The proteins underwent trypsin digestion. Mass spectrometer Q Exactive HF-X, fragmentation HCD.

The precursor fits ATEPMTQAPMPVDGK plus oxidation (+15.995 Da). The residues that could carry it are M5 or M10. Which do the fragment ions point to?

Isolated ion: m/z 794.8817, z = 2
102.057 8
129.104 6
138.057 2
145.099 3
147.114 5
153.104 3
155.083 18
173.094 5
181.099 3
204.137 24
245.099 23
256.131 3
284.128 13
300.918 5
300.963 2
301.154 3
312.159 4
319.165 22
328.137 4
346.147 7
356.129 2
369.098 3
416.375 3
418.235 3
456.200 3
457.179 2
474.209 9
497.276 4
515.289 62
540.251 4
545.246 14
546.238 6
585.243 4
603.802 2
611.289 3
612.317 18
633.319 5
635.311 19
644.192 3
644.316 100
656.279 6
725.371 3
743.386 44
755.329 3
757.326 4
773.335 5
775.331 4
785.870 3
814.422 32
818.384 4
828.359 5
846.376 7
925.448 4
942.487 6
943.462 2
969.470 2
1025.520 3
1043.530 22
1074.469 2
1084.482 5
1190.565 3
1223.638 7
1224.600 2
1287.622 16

Take y7 at 743.386, y8 at 814.422 and y10 at 1043.530: this evidence fits M5 and not M10. The modification is assigned to M5: ATEPM(ox)TQAPMPVDGK.

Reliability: 99%
Identified fragments: y1 (147.114); y2 (204.137); y3 (319.165); y4 (418.235); y5 (515.289); y7 (743.386); y8 (814.422); y9 (942.487); y10 (1043.530); y11 (1190.565); y12 (1287.622); y12^2 (644.316); b2 (173.094); b7 (775.331); b8 (846.376); b10 (1074.469); y1-H2O (129.104); y3-H2O (301.154); y5-H2O (497.276); y7-H2O (725.371); y9-NH3 (925.448); y10-H2O (1025.520); y12-CH4SO^2 (612.317); y12-H2O^2 (635.311); b2-H2O (155.083); b3-H2O (284.128); b7-H2O (757.326); b8-H2O (828.359); a2 (145.099); a8 (818.384); precursor-H2O^2 (785.870); PM(ox) internal (245.099); PVD internal (312.159); PM(ox)T-H2O internal (328.137); PM(ox)T internal (346.147); PM(ox)TQ internal (474.209); PMPVD internal (540.251); PM(ox)TQA internal (545.246); imm E (102.057)